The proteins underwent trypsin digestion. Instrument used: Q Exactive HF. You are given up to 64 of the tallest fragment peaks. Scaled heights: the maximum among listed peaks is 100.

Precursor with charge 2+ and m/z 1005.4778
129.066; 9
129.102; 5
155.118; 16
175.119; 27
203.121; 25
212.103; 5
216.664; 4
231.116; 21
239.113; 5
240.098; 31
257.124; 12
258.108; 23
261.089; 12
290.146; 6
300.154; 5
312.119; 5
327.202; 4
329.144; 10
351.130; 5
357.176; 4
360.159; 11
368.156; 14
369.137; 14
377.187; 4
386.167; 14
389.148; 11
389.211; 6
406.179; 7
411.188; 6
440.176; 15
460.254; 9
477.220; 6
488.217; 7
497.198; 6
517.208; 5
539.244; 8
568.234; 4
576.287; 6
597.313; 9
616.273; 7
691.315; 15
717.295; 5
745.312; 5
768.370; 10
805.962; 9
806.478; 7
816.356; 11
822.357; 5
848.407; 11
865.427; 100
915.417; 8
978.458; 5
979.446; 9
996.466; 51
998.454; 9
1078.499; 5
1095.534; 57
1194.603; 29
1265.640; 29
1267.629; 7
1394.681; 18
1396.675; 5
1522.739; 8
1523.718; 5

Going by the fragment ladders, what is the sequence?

The precursor ion (m/z 1005.4778, charge 2+) has a neutral mass of 2008.941 Da.

y-ion ladder, read starting at the C-terminus, from H2O plus a proton (19.018):
y1 175.119: +156.101 = R
y2 290.146: +115.027 = D
y3 389.211: +99.065 = V
y4 460.254: +71.043 = A
y5 597.313: +137.059 = H
y7 768.370: +171.057 = maybe G + N; order not shown
y8 865.427: +97.057 = P
y9 996.466: +131.039 = M
y10 1095.534: +99.068 = V
y11 1194.603: +99.069 = V
y12 1265.640: +71.037 = A
y13 1394.681: +129.041 = E
y14 1522.739: +128.058 = Q
Remainder from the last y ion to MH+: 487.21 = a gap, left open

b series (read from the N-terminus; start 1.007, a proton):
b2 231.116: +230.109 = maybe E + T, or M + V; order not shown
b3 360.159: +129.043 = E
b4 488.217: +128.058 = Q
b5 616.273: +128.056 = Q
b6 745.312: +129.039 = E
b7 816.356: +71.044 = A
b8 915.417: +99.061 = V

That gives [230.109 Da]EQQEAVVMP[171.057 Da]HAVDR; these steps do not settle the rest.

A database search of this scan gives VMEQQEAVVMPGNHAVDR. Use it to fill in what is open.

230.109: VM, 230.109 by calculation
171.057: GN, 171.064 by calculation
Its calculated mass is 2008.946 Da, and the precursor gives 2008.941.

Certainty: high
Peak assignments: 175.119 is y1; 290.146 is y2; 389.211 is y3; 460.254 is y4; 597.313 is y5; 768.370 is y7; 865.427 is y8; 996.466 is y9; 1095.534 is y10; 1194.603 is y11; 1265.640 is y12; 1394.681 is y13; 1522.739 is y14; 231.116 is b2; 360.159 is b3; 488.217 is b4; 616.273 is b5; 745.312 is b6; 816.356 is b7; 915.417 is b8; 848.407 is y8-NH3; 978.458 is y9-H2O; 979.446 is y9-NH3; 1078.499 is y10-NH3; 203.121 is a2; 240.098 is internal EQ-H2O; 257.124 is internal QQ; 258.108 is internal EQ; 261.089 is internal ME; 300.154 is internal EAV; 329.144 is internal QEA; 368.156 is internal EQQ-H2O; 386.167 is internal EQQ; 389.148 is internal MEQ; 477.220 is internal PGNHA; 517.208 is internal MEQQ; 576.287 is internal PGNHAV